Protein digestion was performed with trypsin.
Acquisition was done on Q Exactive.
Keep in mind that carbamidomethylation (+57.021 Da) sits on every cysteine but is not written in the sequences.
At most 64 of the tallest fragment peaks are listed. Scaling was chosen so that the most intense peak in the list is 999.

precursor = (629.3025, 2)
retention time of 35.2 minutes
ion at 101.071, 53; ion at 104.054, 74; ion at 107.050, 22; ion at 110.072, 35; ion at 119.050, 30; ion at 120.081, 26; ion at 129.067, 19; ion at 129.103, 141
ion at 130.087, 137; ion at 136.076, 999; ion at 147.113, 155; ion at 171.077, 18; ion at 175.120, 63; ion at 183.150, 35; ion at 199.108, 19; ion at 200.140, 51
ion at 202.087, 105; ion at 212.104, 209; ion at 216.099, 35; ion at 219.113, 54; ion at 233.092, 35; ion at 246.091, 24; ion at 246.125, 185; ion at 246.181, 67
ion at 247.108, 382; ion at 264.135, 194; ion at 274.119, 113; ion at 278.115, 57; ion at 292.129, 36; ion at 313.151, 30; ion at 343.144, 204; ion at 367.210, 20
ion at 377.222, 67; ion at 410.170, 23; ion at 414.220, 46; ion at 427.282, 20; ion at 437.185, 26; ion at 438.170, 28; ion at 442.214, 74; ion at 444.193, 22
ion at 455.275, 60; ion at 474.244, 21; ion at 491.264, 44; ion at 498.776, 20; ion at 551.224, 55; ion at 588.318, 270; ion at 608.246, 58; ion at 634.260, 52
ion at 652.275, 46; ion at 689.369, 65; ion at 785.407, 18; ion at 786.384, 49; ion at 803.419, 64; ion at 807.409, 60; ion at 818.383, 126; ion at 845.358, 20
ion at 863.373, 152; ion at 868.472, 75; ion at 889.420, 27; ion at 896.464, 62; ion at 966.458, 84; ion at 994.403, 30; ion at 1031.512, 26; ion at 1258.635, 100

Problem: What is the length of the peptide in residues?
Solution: 10 residues in total.

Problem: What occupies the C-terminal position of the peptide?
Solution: Lysine, written K.

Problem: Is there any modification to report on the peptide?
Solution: No, nothing to report.

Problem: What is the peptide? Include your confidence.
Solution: QYYNTPNMVK
Assignment confidence: 0.99

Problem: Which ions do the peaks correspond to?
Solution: 136.076 imm(Y); 588.318 y5; 212.104 internal PN; 343.144 internal PNM; 264.135 a2; 147.113 y1; 863.373 b7-H2O; 129.103 y1-H2O; 130.087 y1-NH3; 274.119 b2-H2O; 104.054 imm(M); 442.214 internal PNMV; 377.222 y3; 246.181 y2; 689.369 y6; 278.115 internal YN; 551.224 b4-H2O; 101.071 a1; 786.384 y7-NH3; 652.275 b5-H2O; 491.264 y4; 292.129 b2; 216.099 internal NT; 994.403 b8-H2O; 313.151 internal NTP; 438.170 b3-NH3; 437.185 b3-H2O; 246.091 internal NM; 444.193 internal TPNM; 474.244 y4-NH3; 199.108 internal TP
Probable second peptide in the scan: RGQLPEGSAVAPICEGSR (3+, m/z 628.66): 175.120 y1; 455.275 b4; 608.246 y5; 818.383 y7; 889.420 y8; 896.464 b9